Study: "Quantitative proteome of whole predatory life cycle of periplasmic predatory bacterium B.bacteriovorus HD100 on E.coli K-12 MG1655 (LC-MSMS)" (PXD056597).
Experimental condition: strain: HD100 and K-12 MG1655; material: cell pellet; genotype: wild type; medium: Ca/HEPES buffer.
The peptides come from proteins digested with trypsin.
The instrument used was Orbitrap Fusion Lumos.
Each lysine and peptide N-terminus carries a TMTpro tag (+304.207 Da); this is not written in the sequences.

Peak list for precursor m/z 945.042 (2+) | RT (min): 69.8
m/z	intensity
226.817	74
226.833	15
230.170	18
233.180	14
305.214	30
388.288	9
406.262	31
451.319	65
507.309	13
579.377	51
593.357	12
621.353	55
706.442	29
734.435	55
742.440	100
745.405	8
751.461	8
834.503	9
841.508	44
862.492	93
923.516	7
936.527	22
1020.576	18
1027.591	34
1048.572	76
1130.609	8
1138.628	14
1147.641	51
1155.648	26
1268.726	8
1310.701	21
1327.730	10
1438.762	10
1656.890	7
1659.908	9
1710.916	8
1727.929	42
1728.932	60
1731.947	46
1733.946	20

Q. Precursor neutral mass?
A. 1888.069 Da = 2 × (m/z − 1.00728).

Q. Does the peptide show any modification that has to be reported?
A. Modifications to report: none.

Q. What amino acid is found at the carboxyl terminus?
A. K, lysine.

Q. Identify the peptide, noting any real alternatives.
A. TTNIQWVYQK
Conf.: confident
Close rivals: none in contention

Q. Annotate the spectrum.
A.
305.214  whole tag
406.262  b1
451.319  y1
507.309  b2
579.377  y2
593.357  a3
621.353  b3
706.442  a4
734.435  b4
742.440  y3
834.503  a5
841.508  y4
862.492  b5
936.527  parent-NH3++
1020.576  a6
1027.591  y5
1048.572  b6
1130.609  b7-NH3
1138.628  y6-NH3
1147.641  b7
1155.648  y6
1268.726  y7
1310.701  b8
1438.762  b9

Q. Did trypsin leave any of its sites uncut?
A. No missed sites.

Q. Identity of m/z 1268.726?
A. Assignment for m/z 1268.726: y7, i.e. the last 7 residues (IQWVYQK), charge 1+.